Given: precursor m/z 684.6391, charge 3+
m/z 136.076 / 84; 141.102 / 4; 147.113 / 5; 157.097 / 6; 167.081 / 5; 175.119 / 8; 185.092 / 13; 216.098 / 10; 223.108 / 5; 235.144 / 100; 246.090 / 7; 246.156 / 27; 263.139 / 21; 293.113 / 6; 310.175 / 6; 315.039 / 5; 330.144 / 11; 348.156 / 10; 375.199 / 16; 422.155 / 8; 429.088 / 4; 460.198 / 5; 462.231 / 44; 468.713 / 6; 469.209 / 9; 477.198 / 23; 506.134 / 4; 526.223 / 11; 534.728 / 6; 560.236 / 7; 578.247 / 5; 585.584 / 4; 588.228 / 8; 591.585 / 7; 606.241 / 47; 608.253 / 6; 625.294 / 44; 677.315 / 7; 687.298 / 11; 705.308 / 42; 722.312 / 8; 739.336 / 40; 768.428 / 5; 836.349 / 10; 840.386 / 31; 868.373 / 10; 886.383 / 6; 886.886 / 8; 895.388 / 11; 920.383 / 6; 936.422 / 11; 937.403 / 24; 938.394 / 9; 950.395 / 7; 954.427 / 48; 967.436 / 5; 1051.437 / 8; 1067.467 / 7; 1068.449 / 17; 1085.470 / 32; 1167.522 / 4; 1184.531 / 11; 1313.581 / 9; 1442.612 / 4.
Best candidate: YVPSYEEVMNTNYSEAR
Confidence: 99%
Modifications: none
Chemical formula: C89H130N22O32S
Calculated monoisotopic mass: 2050.8942 Da
Explained intensity: 85%
Cleavages seen: 13 of 16
Protein's organism: Homo sapiens
Peak labels: {"imm(Y)": 136.076, "internal PS-CO": 157.097, "internal PS-H2O": 167.081, "y1": 175.119, "internal PS": 185.092, "internal NT": 216.098, "y4-NH3^2": 223.108, "a2": 235.144, "internal MN": 246.090, "y2": 246.156, "b2": 263.139, "internal YE": 293.113, "internal PSY-H2O": 330.144, "internal PSY": 348.156, "y3": 375.199, "internal YEE": 422.155, "y4": 462.231, "y8-H2O^2": 468.713, "y8-NH3^2": 469.209, "internal PSYE": 477.198, "y9-NH3^2": 534.728, "internal PSYEE": 606.241, "y5": 625.294, "internal PSYEEV": 705.308, "y6-NH3": 722.312, "b6": 739.336, "y7": 840.386, "b7": 868.373, "y15-H2O^2": 886.383, "y15-H2O^2+i": 886.886, "y15^2": 895.388, "y8-H2O": 936.422, "y8-NH3": 937.403, "y8": 954.427, "b8": 967.436, "y9-H2O": 1067.467, "y9-NH3": 1068.449, "y9": 1085.470, "y10": 1184.531, "b11": 1313.581, "y12": 1442.612}

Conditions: Sample species: Homo sapiens. Fragmentation by HCD.